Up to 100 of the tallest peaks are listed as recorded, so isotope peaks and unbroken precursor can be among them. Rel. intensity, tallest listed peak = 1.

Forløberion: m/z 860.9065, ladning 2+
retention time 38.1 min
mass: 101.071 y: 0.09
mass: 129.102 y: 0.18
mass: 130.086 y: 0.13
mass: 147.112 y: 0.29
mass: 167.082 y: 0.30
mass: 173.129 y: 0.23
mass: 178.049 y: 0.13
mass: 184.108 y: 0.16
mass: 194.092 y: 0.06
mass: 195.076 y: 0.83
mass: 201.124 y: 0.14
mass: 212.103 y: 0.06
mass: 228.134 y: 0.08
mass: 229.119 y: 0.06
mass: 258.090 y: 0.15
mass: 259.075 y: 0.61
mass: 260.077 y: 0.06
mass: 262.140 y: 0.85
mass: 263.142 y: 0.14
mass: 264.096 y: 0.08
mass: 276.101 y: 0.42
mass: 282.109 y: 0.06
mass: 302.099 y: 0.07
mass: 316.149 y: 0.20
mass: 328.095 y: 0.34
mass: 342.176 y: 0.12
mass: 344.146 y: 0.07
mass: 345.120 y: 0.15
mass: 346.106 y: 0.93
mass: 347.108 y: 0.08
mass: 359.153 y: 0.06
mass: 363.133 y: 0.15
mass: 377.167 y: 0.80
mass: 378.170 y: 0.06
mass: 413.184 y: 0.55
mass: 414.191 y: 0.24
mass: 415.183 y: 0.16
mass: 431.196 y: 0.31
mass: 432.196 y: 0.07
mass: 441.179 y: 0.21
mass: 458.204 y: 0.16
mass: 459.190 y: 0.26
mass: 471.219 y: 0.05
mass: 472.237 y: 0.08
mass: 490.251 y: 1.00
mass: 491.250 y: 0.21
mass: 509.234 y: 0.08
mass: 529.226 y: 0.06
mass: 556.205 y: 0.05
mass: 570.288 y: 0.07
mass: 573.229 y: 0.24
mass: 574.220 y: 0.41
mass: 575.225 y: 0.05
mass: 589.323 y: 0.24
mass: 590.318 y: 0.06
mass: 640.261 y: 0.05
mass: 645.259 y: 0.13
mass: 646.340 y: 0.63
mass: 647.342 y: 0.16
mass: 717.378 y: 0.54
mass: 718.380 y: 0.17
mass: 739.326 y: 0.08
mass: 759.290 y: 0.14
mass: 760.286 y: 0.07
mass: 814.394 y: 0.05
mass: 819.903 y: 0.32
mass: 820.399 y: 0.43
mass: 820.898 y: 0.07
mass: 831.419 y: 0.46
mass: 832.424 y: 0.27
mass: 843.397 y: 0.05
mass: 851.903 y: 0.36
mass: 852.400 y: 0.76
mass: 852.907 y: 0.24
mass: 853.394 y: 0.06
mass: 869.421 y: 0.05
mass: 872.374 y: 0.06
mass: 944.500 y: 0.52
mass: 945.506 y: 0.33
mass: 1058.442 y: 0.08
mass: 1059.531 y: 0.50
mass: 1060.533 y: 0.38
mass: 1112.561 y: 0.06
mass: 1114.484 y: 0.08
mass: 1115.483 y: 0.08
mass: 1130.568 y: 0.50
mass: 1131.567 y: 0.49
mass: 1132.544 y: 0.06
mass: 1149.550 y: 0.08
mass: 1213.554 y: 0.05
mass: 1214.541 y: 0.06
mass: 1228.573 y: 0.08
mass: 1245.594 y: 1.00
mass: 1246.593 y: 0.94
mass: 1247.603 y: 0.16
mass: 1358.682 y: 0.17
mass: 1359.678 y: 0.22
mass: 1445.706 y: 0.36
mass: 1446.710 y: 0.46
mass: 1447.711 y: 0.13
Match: QM[Oxidation]SIDADLNAGVIDDK
How sure: very strong, 99%
Modified residues: oxidation on M2 | Molecular formula: C70H117N19O29S | Calculated monoisotopic mass: 1719.7985 Da | Precursor mass error: -0.0 ppm | Intensity explained: 80% | Cleavages seen: 14 of 15 | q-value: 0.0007 | Order not shown by the fragments: Q1-M2
Annotated peaks: 147.11 y1, 262.14 y2, 377.17 y3, 490.25 y4, 589.32 y5, 646.34 y6, 717.38 y7, 831.42 y8, 944.50 y9, 1059.53 y10, 1130.57 y11, 1245.59 y12, 1358.68 y13, 1445.71 y14, 276.10 b2, 363.13 b3, 129.10 y1-H2O, 130.09 y1-NH3, 359.15 y3-H2O, 472.24 y4-H2O, 814.39 y8-NH3, 1112.56 y11-H2O, 1228.57 y12-NH3, 212.10 b2-CH4SO, 258.09 b2-H2O, 259.08 b2-NH3, 345.12 b3-H2O, 346.11 b3-NH3, 458.20 b4-H2O, 459.19 b4-NH3, 573.23 b5-H2O, 574.22 b5-NH3, 645.26 b6-NH3, 759.29 b7-H2O, 872.37 b8-H2O, 1058.44 b10-NH3, 1114.48 b11-H2O, 1213.55 b12-H2O, 1214.54 b12-NH3, 101.07 a1, 851.90 precursor-H2O 2+, 852.40 precursor-NH3 2+, 173.13 int. SI-CO, 201.12 int. SI, 228.13 int. LN, 229.12 int. ID, 302.10 int. DAD, 316.15 int. SID, 342.18 int. NAGV, 344.15 int. IDD, 415.18 int. IDAD, 260.08 b2-NH3 13C, 263.14 y2 13C, 347.11 b3-NH3 13C, 378.17 y3 13C, 491.25 y4 13C, 575.23 b5-NH3 13C, 647.34 y6 13C, 718.38 y7 13C, 832.42 y8 13C, 852.91 precursor-NH3 2+ 13C, 945.51 y9 13C, 1060.53 y10 13C, 1115.48 b11-H2O 13C, 1131.57 y11 13C, 1246.59 y12 13C, 1247.60 y12 13C2, 1359.68 y13 13C, 1446.71 y14 13C, 1447.71 y14 13C2

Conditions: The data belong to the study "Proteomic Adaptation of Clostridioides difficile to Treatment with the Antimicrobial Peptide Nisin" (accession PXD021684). The sample is from Clostridioides difficile 630. Recorded for this sample: strain: 630Δerm; genotype: wild type; material: cells; medium: brain heart infusion; treatment: none (control, before nisin); time: 0 min; extract: membrane fraction; method: Q Exactive, top10 DDA. Digest: trypsin. The fragments were produced by HCD.